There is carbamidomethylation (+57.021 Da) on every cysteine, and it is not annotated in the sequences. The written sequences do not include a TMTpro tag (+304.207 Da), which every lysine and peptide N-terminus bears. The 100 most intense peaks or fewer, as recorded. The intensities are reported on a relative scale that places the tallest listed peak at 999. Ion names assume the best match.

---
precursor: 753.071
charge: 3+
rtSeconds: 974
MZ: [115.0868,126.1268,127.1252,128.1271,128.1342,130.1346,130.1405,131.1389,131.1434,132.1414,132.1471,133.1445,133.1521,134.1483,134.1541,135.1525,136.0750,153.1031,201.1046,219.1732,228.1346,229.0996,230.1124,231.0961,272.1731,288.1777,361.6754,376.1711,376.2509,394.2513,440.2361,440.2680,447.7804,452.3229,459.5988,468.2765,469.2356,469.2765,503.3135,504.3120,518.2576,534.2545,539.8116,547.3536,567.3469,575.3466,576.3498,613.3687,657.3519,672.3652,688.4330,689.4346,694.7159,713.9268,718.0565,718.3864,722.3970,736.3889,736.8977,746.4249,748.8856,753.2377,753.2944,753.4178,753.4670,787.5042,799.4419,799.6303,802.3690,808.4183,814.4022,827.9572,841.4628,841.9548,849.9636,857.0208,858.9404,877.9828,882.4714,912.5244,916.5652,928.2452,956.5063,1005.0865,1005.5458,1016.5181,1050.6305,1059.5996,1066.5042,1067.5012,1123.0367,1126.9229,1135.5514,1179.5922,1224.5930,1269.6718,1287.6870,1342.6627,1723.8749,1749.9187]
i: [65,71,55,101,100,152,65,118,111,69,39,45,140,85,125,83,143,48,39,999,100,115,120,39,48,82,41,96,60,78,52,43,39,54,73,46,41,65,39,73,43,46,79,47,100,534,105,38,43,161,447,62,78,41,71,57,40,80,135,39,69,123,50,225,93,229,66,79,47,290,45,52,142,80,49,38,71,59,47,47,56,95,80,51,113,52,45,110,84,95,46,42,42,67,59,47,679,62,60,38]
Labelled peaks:
- b3, 575.35
- b4, 688.43
- b5, 787.50
- y7-NH3, 672.37
- reporter ion, 130.13
- imm(Y), 136.08
- reporter ion, 133.15
- reporter ion, 134.15
- y3-H2O, 230.11
- reporter ion, 131.14
- reporter ion, 131.14
- b3 isotope, 576.35
- reporter ion, 128.13
- reporter ion, 128.13
- y10 isotope, 1067.50
- reporter ion, 134.15
- y10, 1066.50
- reporter ion, 135.15
- b2, 504.31
- reporter ion, 126.13
- reporter ion, 132.14
- y11, 1179.59
- reporter ion, 130.14
- b4 isotope, 689.43
- y12, 1342.66
- b1, 376.25
- reporter ion, 127.13
- a3, 547.35
- int. QYLE, 534.25
- reporter ion, 133.14
- reporter ion, 132.15
Possible peptides:
  AQALVQYLEEPLTQVAAS and a sodium ion in place of a proton (+21.982 Da), position not fixed by the fragments (40%)
Measured neutral mass: 2256.191 Da

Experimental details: The sample was obtained from Homo sapiens. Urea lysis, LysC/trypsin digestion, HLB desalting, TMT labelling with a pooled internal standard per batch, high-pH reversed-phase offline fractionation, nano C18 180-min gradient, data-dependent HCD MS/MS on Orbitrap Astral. Conditions of this sample: run type: fraction series; material: spinal cord tissue; extract: high-pH reversed-phase peptide fraction; fraction: 87. The proteins underwent trypsin digestion. Mass spectrometer: Orbitrap Astral. Fragmentation method: HCD.